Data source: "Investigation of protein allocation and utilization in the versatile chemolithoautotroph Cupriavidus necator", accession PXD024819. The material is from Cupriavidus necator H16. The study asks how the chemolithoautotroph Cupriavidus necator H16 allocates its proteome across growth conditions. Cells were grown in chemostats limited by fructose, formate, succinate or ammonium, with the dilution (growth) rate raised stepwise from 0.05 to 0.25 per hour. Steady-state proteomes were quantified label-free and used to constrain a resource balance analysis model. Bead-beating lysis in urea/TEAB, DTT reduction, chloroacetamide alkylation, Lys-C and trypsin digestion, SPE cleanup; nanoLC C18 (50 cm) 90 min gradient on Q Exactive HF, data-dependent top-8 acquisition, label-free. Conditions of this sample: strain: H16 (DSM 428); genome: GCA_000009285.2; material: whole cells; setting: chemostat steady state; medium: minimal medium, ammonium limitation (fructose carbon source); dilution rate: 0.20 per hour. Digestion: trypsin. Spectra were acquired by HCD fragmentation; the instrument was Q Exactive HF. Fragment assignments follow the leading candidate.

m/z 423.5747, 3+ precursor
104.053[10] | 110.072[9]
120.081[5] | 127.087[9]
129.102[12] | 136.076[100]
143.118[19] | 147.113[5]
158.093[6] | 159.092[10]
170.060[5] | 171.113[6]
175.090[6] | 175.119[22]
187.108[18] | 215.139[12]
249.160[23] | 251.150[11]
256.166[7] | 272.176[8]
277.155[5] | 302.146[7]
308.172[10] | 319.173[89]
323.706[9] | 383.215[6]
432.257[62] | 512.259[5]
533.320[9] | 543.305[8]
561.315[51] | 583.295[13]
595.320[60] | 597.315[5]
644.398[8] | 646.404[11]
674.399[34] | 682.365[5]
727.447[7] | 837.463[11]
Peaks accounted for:
175.119: y1 +R
319.173: y3 +GS
432.257: y4 +I
595.320: y5 +Y
383.215: y7 2+ +GI
251.150: b2 +LH
308.172: b3 +G
561.315: b6 +PVG
674.399: b7 +I
837.463: b8 +Y
158.093: y1-NH3
302.146: y3-NH3
543.305: b6-H2O
533.320: a6
646.404: a7
143.118: int. GI-CO
171.113: int. GI
249.160: int. IY-CO
277.155: int. IY
110.072: Imm-H
136.076: Imm-Y
Peptide call: LHGPVGIYIGSR
Certainty: very strong
Mods: none
Molecular formula: C58H93N17O15
Calculated monoisotopic mass: 1267.7037 Da
Bonds covered: 8 of 11
Protein's organism: Cupriavidus necator
Stretches of unproven order: L1-H2, P4-V5, G10-S11